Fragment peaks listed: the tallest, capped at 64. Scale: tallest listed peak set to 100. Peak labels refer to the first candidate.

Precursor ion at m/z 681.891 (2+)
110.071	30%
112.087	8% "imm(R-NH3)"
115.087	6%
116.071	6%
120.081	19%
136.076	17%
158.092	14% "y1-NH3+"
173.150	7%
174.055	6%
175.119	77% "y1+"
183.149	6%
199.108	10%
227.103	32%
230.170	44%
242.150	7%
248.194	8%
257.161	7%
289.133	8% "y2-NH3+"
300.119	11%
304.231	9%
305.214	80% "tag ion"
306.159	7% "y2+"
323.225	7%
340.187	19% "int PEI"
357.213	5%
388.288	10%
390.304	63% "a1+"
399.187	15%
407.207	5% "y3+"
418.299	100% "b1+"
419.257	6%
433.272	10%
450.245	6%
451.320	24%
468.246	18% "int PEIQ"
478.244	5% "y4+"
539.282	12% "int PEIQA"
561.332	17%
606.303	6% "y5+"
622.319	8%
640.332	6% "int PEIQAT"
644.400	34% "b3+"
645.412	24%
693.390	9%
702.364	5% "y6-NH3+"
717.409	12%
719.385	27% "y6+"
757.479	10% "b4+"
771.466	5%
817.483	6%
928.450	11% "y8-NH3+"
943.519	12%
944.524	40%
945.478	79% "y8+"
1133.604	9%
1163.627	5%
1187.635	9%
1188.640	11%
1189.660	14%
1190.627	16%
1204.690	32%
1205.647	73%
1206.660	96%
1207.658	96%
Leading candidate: [TMTpro]-IPEIQATMR
Reliability: 99%
Mods: a TMTpro tag on the N-terminus; Calculated monoisotopic mass: 1361.7662 Da; Cleavages seen: 7 of 8; From protein: Charged multivesicular body protein 3 (CHMP3, Q9Y3E7); Observed mass: 1361.767 Da; Order taken from the database: P2-E3

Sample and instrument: Sample source (organism): Homo sapiens. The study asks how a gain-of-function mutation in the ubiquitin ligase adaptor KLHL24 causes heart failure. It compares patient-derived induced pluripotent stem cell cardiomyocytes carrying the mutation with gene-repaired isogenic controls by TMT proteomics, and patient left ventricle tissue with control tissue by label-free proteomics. The digesting enzyme was trypsin. The measurements used Orbitrap Exploris 480 as the mass spectrometer and HCD for fragmentation.